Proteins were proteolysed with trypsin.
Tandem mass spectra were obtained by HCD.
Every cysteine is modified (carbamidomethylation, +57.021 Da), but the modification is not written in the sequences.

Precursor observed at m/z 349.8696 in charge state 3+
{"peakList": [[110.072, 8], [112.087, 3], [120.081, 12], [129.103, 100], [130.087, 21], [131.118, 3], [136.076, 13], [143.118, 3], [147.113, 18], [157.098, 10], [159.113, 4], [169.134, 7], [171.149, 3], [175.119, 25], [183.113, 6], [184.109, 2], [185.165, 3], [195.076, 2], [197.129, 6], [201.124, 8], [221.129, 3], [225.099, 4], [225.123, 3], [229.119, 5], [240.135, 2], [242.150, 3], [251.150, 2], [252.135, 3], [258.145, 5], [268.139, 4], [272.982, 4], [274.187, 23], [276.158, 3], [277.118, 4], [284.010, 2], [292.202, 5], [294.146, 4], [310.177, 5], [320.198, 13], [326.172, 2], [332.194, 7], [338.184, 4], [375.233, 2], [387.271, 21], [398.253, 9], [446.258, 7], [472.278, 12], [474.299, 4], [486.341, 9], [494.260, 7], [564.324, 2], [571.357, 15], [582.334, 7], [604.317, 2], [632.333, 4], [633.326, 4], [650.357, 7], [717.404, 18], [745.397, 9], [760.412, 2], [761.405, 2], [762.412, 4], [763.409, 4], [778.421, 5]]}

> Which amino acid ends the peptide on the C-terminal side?
Lysine, K.

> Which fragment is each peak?
y_1 +K 147.113, y_2 +Y 310.177, y_4 +PS 494.260, y_5 +R 650.357, y_6 +Q 778.421, y_7²⁺ +L 446.258, b_2 +GV 157.098, y_1-NH3 130.087, y_6-H2O 760.412, a_2 129.103, internal LQR 398.253, imm. R-NH3 112.087, imm. Y 136.076

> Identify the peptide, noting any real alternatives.
GVLQRPSYK (prob. 99%)